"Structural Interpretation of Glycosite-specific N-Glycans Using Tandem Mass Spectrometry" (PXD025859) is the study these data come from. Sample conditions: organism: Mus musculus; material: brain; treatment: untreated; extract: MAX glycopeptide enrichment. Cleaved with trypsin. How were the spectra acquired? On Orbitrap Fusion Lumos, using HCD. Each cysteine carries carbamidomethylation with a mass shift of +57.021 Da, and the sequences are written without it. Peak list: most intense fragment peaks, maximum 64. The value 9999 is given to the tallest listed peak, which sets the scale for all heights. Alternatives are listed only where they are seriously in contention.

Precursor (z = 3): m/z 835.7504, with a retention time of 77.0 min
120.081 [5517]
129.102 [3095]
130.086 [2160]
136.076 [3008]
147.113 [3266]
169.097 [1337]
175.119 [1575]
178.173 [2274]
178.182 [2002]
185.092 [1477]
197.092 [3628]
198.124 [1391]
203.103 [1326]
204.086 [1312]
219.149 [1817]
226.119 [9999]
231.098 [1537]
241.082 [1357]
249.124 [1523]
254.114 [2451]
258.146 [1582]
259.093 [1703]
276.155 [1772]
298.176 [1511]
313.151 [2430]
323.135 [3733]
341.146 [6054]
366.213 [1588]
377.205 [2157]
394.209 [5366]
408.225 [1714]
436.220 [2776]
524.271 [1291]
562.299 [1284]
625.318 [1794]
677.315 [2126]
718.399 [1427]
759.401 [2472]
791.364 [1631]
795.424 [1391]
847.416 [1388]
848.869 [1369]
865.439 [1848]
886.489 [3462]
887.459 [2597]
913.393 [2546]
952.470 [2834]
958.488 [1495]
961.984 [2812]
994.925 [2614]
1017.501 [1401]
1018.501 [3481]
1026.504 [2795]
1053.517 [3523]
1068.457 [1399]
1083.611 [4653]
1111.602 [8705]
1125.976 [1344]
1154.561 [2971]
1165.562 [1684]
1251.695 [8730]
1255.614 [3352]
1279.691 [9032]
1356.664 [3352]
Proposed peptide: VN(-17.03)GSLETKYRWTEYGLTFTEK
Confidence: 75%
Measured neutral mass: 2504.229 Da
Identified fragments:
147.113,y_1
276.155,y_2
377.205,y_3
524.271,y_4
625.318,y_5
795.424,y_7
958.488,y_8
847.416,y_13^2
961.984,y_15^2
1026.504,y_16^2
197.092,b_2
254.114,b_3
341.146,b_4
129.102,y_1-H2O
130.086,y_1-NH3
258.146,y_2-H2O
1017.501,y_16-H2O^2
323.135,b_4-H2O
436.220,b_5-H2O
169.097,a_2
226.119,a_3
313.151,a_4
120.081,imm F
136.076,imm Y